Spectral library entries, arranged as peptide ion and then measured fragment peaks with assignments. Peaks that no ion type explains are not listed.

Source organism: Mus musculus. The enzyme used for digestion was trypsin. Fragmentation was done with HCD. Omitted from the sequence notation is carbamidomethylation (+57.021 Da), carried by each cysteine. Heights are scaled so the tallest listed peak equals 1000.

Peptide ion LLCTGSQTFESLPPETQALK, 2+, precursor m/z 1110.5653
(120.081,23) <F immonium>
(129.102,51) <y1-H2O>
(130.086,16) <y1-NH3>
(133.043,118) <C(cam) immonium>
(147.113,52) <y1>
(199.181,125) <a2>
(227.176,81) <b2>
(230.114,17) <int QT>
(234.091,20) <int CT-CO>
(244.076,14) <int CT-H2O>
(260.197,25) <y2>
(262.085,52) <int CT>
(301.096,16) <int CTG-H2O>
(301.152,22) <int TQA>
(319.108,28) <int CTG>
(324.155,80) <int PPE>
(328.150,17) <int PET>
(331.234,28) <y3>
(374.167,19) <int TGSQ>
(387.206,63) <b3>
(406.138,21) <int CTGS>
(425.203,30) <int PPET>
(459.292,28) <y4>
(527.246,25) <int PETQA>
(553.263,28) <int PPETQ>
(560.340,88) <y5>
(614.296,17) <b6-H2O>
(624.298,117) <int PPETQA>
(689.380,17) <y6>
(786.434,105) <y7>
(865.478,93) <y8-H2O>
(866.463,23) <y8-NH3>
(883.488,1000) <y8>
(996.572,67) <y9>
(1083.597,52) <y10>
(1212.645,23) <y11>
(1460.759,21) <y13>
ID confidence: confident, 99%

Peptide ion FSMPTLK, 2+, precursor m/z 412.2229
(104.053,120) <M immonium>
(120.081,1000) <F immonium>
(129.102,112) <y1-H2O>
(130.086,50) <y1-NH3>
(147.113,94) <y1>
(171.113,42) <int PT-CO>
(181.097,116) <int PT-H2O>
(199.108,79) <int PT>
(207.113,137) <a2>
(217.097,24) <b2-H2O>
(235.108,47) <b2>
(260.197,125) <y2>
(294.181,59) <int PTL-H2O>
(312.137,14) <int MPT-H2O>
(312.192,29) <int PTL>
(330.148,41) <int MPT>
(361.244,58) <y3>
(440.288,59) <y4-H2O>
(458.297,207) <y4>
(589.339,54) <y5>
(658.358,11) <y6-H2O>
(676.369,77) <y6>
ID confidence: confident, 99%

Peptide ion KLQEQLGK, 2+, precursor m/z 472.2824
(101.072,78) <Q immonium>
(101.108,58) <a1>
(102.055,15) <E immonium>
(129.103,1000) <y1-H2O>
(130.087,183) <y1-NH3>
(147.113,200) <y1>
(186.124,113) <y2-H2O>
(187.108,36) <y2-NH3>
(204.135,318) <y2>
(214.155,21) <int LQ-CO>
(214.192,22) <a2>
(224.176,70) <b2-H2O>
(225.160,39) <b2-NH3>
(230.114,23) <int QE-CO>
(240.098,70) <int QE-H2O>
(242.150,129) <int LQ>
(242.186,56) <b2>
(258.109,138) <int QE>
(299.171,21) <int QLG>
(317.219,150) <y3>
(352.235,34) <b3-H2O>
(353.183,31) <int LQE-H2O>
(353.218,37) <b3-NH3>
(368.157,53) <int QEQ-H2O>
(370.245,31) <b3>
(371.193,81) <int LQE>
(386.167,118) <int QEQ>
(427.267,46) <y4-H2O>
(428.250,75) <y4-NH3>
(445.277,54) <y4>
(463.769,41) <p-NH3^2>
(481.278,25) <b4-H2O>
(482.262,26) <b4-NH3>
(499.252,68) <int LQEQ>
(499.288,44) <b4>
(556.311,38) <y5-H2O>
(574.320,94) <y5>
(609.334,19) <b5-H2O>
(610.319,49) <b5-NH3>
(627.346,43) <b5>
(684.368,61) <y6-H2O>
(685.352,137) <y6-NH3>
(702.378,130) <y6>
(712.439,16) <a6>
(740.431,19) <b6>
(769.456,15) <a7>
(780.426,15) <b7-NH3>
(797.454,23) <b7>
(798.441,13) <y7-NH3>
(815.463,182) <y7>
ID confidence: confident, 99%

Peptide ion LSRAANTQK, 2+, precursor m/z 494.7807
(101.071,217) <Q immonium>
(101.108,29) <K immonium>
(112.087,40) <R-NH3 immonium>
(115.087,43) <int AA-CO>
(129.102,1000) <y1-H2O>
(130.086,480) <y1-NH3>
(143.082,24) <int AA>
(147.113,396) <y1>
(173.129,44) <a2>
(201.123,45) <b2>
(212.103,23) <int TQ-H2O>
(230.113,49) <int TQ>
(257.161,91) <y2-H2O>
(258.145,262) <y2-NH3>
(275.171,26) <y2>
(298.661,27) <b6-NH3^2>
(340.197,47) <b3-NH3>
(348.693,97) <b7-H2O^2>
(349.184,45) <b7-NH3^2>
(357.225,101) <b3>
(357.697,84) <b7^2>
(376.219,39) <y3>
(411.235,38) <b4-NH3>
(428.261,43) <b4>
(471.304,82) <a5>
(482.275,39) <b5-NH3>
(485.772,50) <p-H2O^2>
(486.268,131) <p-NH3^2>
(499.299,171) <b5>
(585.347,61) <a6>
(596.315,45) <b6-NH3>
(613.342,452) <b6>
(632.336,25) <y6>
(686.394,335) <a7>
(696.379,206) <b7-H2O>
(714.390,208) <b7>
(770.423,29) <y7-H2O>
(771.412,32) <y7-NH3>
(814.453,184) <a8>
(825.427,31) <b8-NH3>
(842.448,176) <b8>
(858.446,42) <y8-NH3>
ID confidence: confident, 99%

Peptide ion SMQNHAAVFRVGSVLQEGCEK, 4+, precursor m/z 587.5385
(101.071,317) <Q immonium>
(102.055,173) <E immonium>
(104.053,127) <M immonium>
(110.072,574) <H immonium>
(115.087,50) <int AA-CO>
(120.081,776) <F immonium>
(129.102,615) <y1-H2O>
(130.086,323) <y1-NH3>
(133.043,122) <C(cam) immonium>
(143.081,1000) <int AA>
(147.113,419) <y1>
(185.165,187) <int VL-CO>
(191.085,424) <a2>
(209.103,64) <int HA>
(213.160,77) <int VL>
(219.080,81) <b2>
(219.149,208) <int VF-CO>
(242.150,59) <int LQ>
(243.108,48) <int QN>
(247.144,125) <int VF>
(252.109,94) <int NH>
(258.108,45) <int QE>
(258.145,206) <y2-H2O>
(276.155,107) <y2>
(290.081,31) <int CE>
(315.130,52) <int QEG>
(329.091,74) <int EGC-H2O>
(347.102,46) <int EGC>
(380.168,54) <int QNH>
(436.184,102) <y3>
(493.207,357) <y4>
(570.245,56) <a5>
(598.239,71) <b5>
(604.242,91) <y5-H2O>
(622.249,180) <y5>
(649.823,71) <b12^2>
(669.277,61) <b6>
(684.335,52) <b13-H2O^2>
(684.835,70) <b13-H2O^2 13C>
(693.340,160) <b13^2>
(693.842,211) <b13^2 13C>
(732.296,80) <y6-H2O>
(733.282,248) <y6-NH3>
(733.864,68) <b14-H2O^2>
(740.312,49) <b7>
(742.873,56) <b14^2>
(743.377,65) <b14^2 13C>
(750.311,114) <y6>
(804.412,76) <y14^2>
(839.927,133) <y15^2>
(875.451,97) <y16^2>
(875.953,144) <y16^2 13C>
ID confidence: confident, 99%